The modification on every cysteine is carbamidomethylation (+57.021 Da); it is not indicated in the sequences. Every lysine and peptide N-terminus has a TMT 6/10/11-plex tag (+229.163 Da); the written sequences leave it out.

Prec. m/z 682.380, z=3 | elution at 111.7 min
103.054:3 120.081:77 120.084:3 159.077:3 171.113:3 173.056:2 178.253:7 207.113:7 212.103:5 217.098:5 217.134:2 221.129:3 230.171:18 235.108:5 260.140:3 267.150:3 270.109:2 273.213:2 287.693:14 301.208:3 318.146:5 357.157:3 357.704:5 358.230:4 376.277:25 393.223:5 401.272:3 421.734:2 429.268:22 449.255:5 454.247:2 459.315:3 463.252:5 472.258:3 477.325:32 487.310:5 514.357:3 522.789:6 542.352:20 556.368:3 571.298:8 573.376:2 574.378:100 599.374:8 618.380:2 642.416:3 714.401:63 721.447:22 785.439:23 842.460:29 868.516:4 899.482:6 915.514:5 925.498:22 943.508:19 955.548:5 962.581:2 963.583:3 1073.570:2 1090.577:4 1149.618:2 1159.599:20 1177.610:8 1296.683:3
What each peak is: 376.277 [y1], 477.325 [y2], 574.378 [y3], 287.693 [y3^2+], 721.447 [y4], 868.516 [y5], 955.548 [y6], 301.208 [b1], 358.230 [b2], 429.268 [b3], 542.352 [b4], 599.374 [b5], 714.401 [b6], 785.439 [b7], 842.460 [b8], 943.508 [b9], 1090.577 [b10], 1177.610 [b11], 459.315 [y2-H2O], 556.368 [y3-H2O], 925.498 [b9-H2O], 1159.599 [b11-H2O], 273.213 [a1], 401.272 [a3], 514.357 [a4], 915.514 [a9], 1149.618 [a11], 159.077 [int(GT)], 171.113 [int(LG)], 173.056 [int(GD)], 207.113 [int(FS-CO)], 217.098 [int(FS-H2O)], 235.108 [int(FS)], 120.081 [immonium F], 230.171 [cleaved tag]
Ranked matches:
* AGALGDAGTFSFFPTK, 0.99
Elemental formula: C90[13C]8H147N19[15N]2O26
Share of listed intensity explained: 84%
Bond coverage: 15 of 15
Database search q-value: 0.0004
Measured neutral mass: 2044.118 Da

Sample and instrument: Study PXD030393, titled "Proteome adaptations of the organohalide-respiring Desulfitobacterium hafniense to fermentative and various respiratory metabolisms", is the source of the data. organism=Desulfitobacterium hafniense DCB-2. Experimental condition: strain: DCB-2; material: cells; extract: OFF-Gel peptide fraction; fraction: 04. The digest was prepared with trypsin. These are HCD spectra acquired on Orbitrap Fusion Lumos.